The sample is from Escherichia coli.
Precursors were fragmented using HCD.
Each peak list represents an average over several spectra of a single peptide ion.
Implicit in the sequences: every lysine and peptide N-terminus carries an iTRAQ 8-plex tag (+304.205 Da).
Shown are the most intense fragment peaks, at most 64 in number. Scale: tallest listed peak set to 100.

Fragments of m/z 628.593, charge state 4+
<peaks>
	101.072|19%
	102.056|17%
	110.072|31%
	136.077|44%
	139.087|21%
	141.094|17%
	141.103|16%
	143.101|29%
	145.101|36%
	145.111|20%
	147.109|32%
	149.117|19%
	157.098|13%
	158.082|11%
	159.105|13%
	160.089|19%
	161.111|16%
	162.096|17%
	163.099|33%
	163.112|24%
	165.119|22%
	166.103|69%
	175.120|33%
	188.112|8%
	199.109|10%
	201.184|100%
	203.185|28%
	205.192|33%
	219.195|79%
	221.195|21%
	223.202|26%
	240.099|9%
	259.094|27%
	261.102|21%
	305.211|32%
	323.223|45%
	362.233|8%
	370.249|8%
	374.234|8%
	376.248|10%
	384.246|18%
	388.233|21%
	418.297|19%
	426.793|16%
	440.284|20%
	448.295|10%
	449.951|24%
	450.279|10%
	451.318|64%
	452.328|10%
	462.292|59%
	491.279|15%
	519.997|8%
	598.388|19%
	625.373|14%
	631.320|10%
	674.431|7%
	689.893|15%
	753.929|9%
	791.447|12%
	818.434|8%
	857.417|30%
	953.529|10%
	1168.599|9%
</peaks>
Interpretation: GEKPTQEQYDEFK (99%)
Mods: only the fixed ones
Molecular formula: C91[13C]21H175N26[15N]3O35
Calculated mass: 2510.3421 Da
Bonds covered: 8 of 12
From protein: Citrate synthase (gltA, P0ABH7)
Protein's organism: Escherichia coli
Order not fixed by the main ion series: P4-Q6, Y9-E11
Marked peaks: 101.07 Q immonium; 102.06 E immonium; 136.08 Y immonium; 305.21 whole tag; 362.23 b1; 451.32 y1; 452.33 y1 13C; 462.29 b3²⁺; 491.28 b2; 598.39 y2; 625.37 b6²⁺; 689.89 b7²⁺; 753.93 b8²⁺